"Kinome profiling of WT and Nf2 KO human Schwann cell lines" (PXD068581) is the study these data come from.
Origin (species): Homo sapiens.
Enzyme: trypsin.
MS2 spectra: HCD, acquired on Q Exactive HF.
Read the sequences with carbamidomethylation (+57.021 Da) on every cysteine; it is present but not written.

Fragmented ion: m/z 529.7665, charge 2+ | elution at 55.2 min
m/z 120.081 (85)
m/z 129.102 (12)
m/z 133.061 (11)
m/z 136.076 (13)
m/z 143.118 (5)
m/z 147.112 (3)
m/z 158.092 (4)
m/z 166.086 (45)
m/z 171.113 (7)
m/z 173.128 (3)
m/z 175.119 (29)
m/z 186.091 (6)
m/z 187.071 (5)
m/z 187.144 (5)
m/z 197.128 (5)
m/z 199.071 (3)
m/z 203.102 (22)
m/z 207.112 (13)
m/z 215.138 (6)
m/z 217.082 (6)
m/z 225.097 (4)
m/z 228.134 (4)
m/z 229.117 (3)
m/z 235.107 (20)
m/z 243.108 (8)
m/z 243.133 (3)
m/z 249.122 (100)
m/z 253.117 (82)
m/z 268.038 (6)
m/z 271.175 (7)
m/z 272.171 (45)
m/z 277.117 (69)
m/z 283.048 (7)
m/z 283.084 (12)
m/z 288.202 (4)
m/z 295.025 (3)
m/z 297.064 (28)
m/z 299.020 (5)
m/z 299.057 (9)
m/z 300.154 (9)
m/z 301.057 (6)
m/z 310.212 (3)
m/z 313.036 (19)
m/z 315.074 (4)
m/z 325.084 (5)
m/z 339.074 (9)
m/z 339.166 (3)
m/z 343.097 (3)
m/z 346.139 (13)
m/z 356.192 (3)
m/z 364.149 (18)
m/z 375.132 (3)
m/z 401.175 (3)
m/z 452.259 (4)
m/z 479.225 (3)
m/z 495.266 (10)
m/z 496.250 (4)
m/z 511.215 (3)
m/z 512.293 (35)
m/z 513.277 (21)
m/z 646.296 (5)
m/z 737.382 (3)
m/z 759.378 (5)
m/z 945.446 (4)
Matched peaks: 175.119 is y(1) +R | 272.171 is y(2) +P | 646.296 is y(5) +CVD | 759.378 is y(6) +L | 945.446 is y(8) +GE | 171.113 is b(2) +LG | 300.154 is b(3) +E | 158.092 is y(1)-NH3 | 143.118 is a(2)
Peptide: LGELCVDPR
Confidence: 80%
Observed mass: 1057.518 Da